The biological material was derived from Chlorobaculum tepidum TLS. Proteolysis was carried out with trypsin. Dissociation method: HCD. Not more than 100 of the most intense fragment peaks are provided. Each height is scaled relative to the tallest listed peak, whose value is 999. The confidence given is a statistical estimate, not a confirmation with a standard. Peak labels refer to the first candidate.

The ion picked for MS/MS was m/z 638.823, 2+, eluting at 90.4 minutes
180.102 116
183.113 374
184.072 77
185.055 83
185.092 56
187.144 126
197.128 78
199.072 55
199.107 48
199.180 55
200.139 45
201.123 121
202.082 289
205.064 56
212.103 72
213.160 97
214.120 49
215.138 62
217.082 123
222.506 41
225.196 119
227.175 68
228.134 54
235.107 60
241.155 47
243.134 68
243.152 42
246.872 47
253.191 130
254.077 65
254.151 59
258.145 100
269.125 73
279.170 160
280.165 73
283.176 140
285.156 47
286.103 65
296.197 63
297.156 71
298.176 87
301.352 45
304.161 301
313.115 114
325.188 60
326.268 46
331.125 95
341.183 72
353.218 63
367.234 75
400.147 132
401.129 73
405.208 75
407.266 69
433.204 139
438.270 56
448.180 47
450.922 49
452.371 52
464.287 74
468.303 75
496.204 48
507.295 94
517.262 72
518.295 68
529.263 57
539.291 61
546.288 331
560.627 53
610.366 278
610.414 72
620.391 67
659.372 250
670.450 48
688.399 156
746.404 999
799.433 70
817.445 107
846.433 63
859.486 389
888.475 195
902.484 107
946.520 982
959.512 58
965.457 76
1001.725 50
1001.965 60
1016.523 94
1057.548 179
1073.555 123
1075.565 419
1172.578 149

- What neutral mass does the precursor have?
  The expression (m/z − 1.00728) × 2 evaluates to 1275.631 Da.

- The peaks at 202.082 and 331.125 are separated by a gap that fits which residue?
  Difference 129.043, in line with glutamate (E) (residue mass 129.043).

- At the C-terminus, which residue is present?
  Residue: arginine (R).

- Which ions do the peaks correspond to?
  304.161 y(2) +ER, 433.204 y(3) +E, 546.288 y(4) +I, 659.372 y(5) +I, 746.404 y(6) +S, 859.486 y(7) +L, 946.520 y(8) +S, 1075.565 y(9) +E, 202.082 b(2) +NS, 331.125 b(3) +E, 529.263 y(4)-NH3, 1057.548 y(9)-H2O, 184.072 b(2)-H2O, 185.055 b(2)-NH3, 313.115 b(3)-H2O, 400.147 b(4)-H2O, 401.129 b(4)-NH3, 183.113 int SL-H2O, 199.072 int SE-H2O, 199.180 int II-CO, 201.123 int SL, 215.138 int IE-CO, 217.082 int SE, 227.175 int II, 243.134 int IE

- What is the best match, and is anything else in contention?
  NSESLSIIEER (0.99)

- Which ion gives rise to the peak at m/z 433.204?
  m/z 433.204 is identified as y(3), representing the last 3 residues (EER), charge 1+.